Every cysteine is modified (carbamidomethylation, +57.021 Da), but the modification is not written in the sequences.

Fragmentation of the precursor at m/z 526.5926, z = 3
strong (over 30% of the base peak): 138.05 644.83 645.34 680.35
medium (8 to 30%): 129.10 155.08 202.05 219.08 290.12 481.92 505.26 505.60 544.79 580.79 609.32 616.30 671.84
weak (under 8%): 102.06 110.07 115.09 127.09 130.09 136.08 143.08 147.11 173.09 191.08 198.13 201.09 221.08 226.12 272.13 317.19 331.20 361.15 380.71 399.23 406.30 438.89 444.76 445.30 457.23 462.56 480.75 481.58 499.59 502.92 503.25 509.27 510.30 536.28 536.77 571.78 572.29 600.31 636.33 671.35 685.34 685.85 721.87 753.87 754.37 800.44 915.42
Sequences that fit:
#1 AM[Oxidation]AAEAEASREARAK	99%
Molecular formula: C62H108N22O24S
Calculated mass: 1576.7628 Da
Bond coverage: 8 of 14
Source protein: Stomatin (STOM, P27105)
Protein positions: 206-220
Protein's organism: Homo sapiens
Identified fragments: 680.35 y13^2+; 645.34 y12^2+ isotope; 644.83 y12^2+; 505.60 parent-CH4SO^3+ isotope; 219.08 b2; 505.26 parent-CH4SO^3+; 609.32 y11^2+; 155.08 b2-CH4SO; 544.79 y10^2+; 671.84 y13-NH3^2+; 290.12 b3; 129.10 y1-H2O; 444.76 y8^2+; 671.35 y13-H2O^2+; 191.08 a2; 147.11 y1; 102.06 immonium E; 130.09 y1-NH3; 226.12 b3-CH4SO; 201.09 int. AE; 509.27 y9^2+; 636.33 y12-NH3^2+; 600.31 y11-H2O^2+; 536.28 y10-NH3^2+; 143.08 int. AA; 115.09 int. AA-CO; 173.09 int. AE-CO; 754.37 y14^2+ isotope; 721.87 y14-CH4SO^2+; 800.44 y7-NH3; 272.13 int. AAE; 502.92 y14^3+; 753.87 y14^2+; 361.15 b4

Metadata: Origin (species): Homo sapiens. Sample details: method: Q Exactive, LC-MS/MS. Cleavage enzyme: trypsin. Precursors were fragmented using HCD.